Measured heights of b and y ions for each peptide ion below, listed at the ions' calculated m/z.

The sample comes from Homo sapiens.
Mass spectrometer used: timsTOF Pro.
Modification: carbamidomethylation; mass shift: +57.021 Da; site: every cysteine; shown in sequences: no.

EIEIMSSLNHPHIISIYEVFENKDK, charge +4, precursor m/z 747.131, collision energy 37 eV
243.1339	76	b_2
372.1765	66	b_3
390.6980	81	y_6++
504.2776	77	y_4
586.2852	67	y_9++
616.3011	100	b_5
742.8852	71	y_12++
780.3887	97	y_6
851.4351	67	b_15++
879.4570	26	y_7
907.9771	70	b_16++
916.4831	95	y_15++
985.0125	73	y_16++
1008.4996	53	y_8
1017.4921	34	b_9
1251.1283	47	y_21++

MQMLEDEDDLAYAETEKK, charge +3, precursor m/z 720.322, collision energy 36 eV
260.1064	88	b_2
391.1468	39	b_3
404.2504	41	y_3
434.7242	49	y_7++
470.2427	78	y_8++
505.2980	26	y_4
584.2982	44	y_10++
633.2735	34	b_5
634.3406	30	y_5
705.3777	5	y_6
706.3330	55	y_12++
828.3678	44	y_14++
868.4411	38	y_7
884.9098	74	y_15++
939.4782	14	y_8
950.4301	100	y_16++
992.3699	28	b_8
1014.4594	34	y_17++
1052.5623	31	y_9
1107.3969	26	b_9
1167.5892	33	y_10
1220.4810	43	b_10
1282.6161	12	y_11

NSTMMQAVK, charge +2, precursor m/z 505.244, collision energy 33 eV
317.2183	100	y_3
445.2769	64	y_4
576.3174	68	y_5
707.3579	52	y_6
764.3066	54	b_7
808.4056	63	y_7
863.3750	48	b_8
895.4376	32	y_8

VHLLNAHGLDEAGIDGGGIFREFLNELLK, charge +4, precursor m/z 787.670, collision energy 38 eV
260.1969	51	y_2
478.2773	85	b_9++
535.7907	85	b_10++
600.3120	100	b_11++
648.3828	60	b_6
664.3413	35	b_13++
796.9434	62	y_14++
854.4568	36	y_15++
863.9290	70	b_18++
910.9989	49	y_16++
975.0282	52	y_18++
1182.1157	52	y_22++

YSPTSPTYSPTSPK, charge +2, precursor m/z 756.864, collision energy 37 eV
251.1026	9	b_2
331.1976	25	y_3
348.1554	56	b_3
449.2031	60	b_4
529.2980	60	y_5
536.2351	74	b_5
616.3301	42	y_6
633.2878	74	b_6
734.3356	80	b_7
779.3934	61	y_7
880.4411	73	y_8
897.3989	53	b_8
977.4938	100	y_9
984.4309	41	b_9
1064.5259	68	y_10
1165.5735	33	y_11
1262.6263	64	y_12

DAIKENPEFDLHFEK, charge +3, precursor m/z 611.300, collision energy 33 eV
423.2238	74	y_3
468.2347	89	y_7++
557.2930	72	b_5
560.2827	67	y_4
581.2824	73	y_9++
671.3359	100	b_6
673.3668	77	y_5
768.3887	9	b_7
788.3937	52	y_6
897.4312	66	b_8
935.4622	78	y_7
1064.5048	56	y_8
1161.5575	48	y_9

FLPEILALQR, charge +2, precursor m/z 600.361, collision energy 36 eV
416.2616	60	y_3
487.2987	46	y_4
600.3828	76	y_5
713.4669	100	y_6
842.5094	55	y_7
939.5622	34	y_8

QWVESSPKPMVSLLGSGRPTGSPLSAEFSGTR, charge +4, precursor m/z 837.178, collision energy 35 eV
284.1479	75	y_5++
315.1452	26	b_2
333.1881	36	y_3
414.2136	44	b_3
567.2885	88	y_5
630.2882	41	b_5
678.8345	67	b_12++
696.3311	81	y_6
717.3203	54	b_6
735.3765	84	b_13++
767.3682	59	y_7
810.4105	100	y_16++
853.9265	58	y_17++
854.4003	35	y_8
882.4372	95	y_18++
938.9792	70	y_19++
967.4843	33	y_9
970.5065	40	b_18++
995.5212	57	y_20++
1039.0372	76	y_21++
1141.5835	36	b_22++
1246.6520	61	b_24++
1356.6616	14	b_12
1406.6910	74	y_14
1469.7457	62	b_13